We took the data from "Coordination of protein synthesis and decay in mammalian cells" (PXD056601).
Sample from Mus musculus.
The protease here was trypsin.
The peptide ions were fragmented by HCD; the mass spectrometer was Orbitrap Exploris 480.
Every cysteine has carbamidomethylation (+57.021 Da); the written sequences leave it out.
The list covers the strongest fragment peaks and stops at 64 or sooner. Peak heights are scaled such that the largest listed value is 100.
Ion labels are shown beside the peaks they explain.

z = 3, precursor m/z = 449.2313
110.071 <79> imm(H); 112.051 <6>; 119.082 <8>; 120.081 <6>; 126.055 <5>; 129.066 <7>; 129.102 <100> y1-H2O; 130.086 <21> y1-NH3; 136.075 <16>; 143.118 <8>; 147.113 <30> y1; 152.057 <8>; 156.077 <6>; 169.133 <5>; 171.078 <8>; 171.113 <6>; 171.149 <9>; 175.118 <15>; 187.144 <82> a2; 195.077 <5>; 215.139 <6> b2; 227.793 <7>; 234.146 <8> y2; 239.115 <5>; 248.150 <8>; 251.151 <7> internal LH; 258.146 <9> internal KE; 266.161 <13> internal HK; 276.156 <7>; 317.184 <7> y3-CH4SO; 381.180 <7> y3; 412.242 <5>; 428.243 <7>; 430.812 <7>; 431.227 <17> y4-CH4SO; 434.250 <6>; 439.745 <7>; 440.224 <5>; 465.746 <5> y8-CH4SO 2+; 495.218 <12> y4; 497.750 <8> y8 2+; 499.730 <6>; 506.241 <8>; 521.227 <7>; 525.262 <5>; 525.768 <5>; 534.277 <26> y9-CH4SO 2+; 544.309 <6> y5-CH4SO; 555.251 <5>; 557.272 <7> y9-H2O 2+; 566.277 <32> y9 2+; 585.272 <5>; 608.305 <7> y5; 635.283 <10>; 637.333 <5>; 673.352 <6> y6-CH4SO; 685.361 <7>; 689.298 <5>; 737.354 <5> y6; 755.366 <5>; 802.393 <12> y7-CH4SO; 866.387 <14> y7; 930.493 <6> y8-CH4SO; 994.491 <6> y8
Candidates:
1) TLHKEELNM(ox)SK: 0.99
PTMs: oxidation on M9; Elemental formula: C56H96N16O20S; Precursor mass error: +1.0 ppm; Matched intensity: 68%; Cleavages seen: 9 of 10; Source protein: Deubiquitinating protein VCPIP1 (Vcpip1, Q8CDG3); Observed mass: 1344.672 Da